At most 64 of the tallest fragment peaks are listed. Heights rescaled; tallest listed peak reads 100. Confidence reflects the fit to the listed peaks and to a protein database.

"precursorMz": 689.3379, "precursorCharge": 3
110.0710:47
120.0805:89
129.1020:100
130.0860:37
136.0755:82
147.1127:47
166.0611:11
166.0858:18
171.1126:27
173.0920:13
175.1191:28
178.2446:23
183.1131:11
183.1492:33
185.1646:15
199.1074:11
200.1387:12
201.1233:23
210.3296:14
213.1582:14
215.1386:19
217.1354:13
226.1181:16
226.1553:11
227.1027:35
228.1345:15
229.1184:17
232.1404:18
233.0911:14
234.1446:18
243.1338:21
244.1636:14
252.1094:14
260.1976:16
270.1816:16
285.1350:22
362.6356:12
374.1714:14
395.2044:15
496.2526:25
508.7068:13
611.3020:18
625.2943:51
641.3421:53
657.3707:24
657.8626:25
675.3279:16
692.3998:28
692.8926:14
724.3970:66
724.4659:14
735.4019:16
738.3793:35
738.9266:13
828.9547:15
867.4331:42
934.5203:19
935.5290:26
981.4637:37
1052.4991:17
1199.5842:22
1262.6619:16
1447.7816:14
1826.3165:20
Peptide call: FHATLAPEFANELETYGR, 0.99
Modifications: none | Calculated monoisotopic mass: 2064.9905 Da | Precursor mass error: +0.7 ppm | Share of listed intensity explained: 35% | Bonds covered: 11 of 17 | Protein's organism: Prevotella intermedia
Fragment annotation: imm(H) 110.0710, imm(F) 120.0805, imm(Y) 136.0755, y1 175.1191, y2 232.1404, b2 285.1350, int PEF 374.1714, y3 395.2044, y4 496.2526, y5 625.2943, b6 641.3421, b8 867.4331, y8 981.4637, y9 1052.4991, b11 1199.5842

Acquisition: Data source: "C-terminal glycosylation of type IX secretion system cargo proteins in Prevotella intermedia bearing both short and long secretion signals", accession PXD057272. The sample was prepared from Prevotella intermedia ATCC 25611 = DSM 20706. Cleavage enzyme: trypsin. The instrument was Orbitrap Fusion Lumos.